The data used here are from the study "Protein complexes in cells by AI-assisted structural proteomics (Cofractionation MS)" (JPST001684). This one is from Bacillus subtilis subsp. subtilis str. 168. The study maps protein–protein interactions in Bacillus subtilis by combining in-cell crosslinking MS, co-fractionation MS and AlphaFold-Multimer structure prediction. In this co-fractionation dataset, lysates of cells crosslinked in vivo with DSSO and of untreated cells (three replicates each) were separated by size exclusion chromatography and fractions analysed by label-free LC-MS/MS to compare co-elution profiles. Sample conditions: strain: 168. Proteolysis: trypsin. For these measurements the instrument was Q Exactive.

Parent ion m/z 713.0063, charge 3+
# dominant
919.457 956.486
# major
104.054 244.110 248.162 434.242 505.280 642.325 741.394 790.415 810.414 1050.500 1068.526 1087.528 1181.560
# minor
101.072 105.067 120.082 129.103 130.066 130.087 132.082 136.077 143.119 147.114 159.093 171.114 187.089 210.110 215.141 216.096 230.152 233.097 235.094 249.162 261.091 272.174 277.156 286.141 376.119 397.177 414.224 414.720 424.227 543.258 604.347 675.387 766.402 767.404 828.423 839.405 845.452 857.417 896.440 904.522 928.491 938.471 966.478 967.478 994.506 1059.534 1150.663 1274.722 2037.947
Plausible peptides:
#1 VAGREEVSQMMEDAVAWTK	secure
Formula: C90H145N25O31S2
Calculated mass: 2135.9980 Da
Precursor error: -0.4 ppm
Matched intensity: 65%
Observed mass: 2135.997 Da
Residues the ladder does not order: G3-E6
Assigned peaks: 101.072: immonium Q, 104.054: immonium M, 129.103: y_1-H2O, 130.087: y_1-NH3, 143.119: a_2, 147.114: y_1, 159.093: immonium W, 171.114: b_2, 230.152: y_2-H2O, 233.097: int. ME-CO, 248.162: y_2, 261.091: int. ME, 286.141: int. DAV, 376.119: int. MED, 414.720: b_8++, 434.242: y_3, 505.280: y_4, 604.347: y_5, 642.325: b_6, 675.387: y_6, 741.394: b_7, 790.415: y_7, 810.414: b_8-H2O, 828.423: b_8, 919.457: y_8, 928.491: a_9, 938.471: b_9-H2O, 956.486: b_9, 1050.500: y_9, 1059.534: a_10, 1087.528: b_10, 2037.947: y_18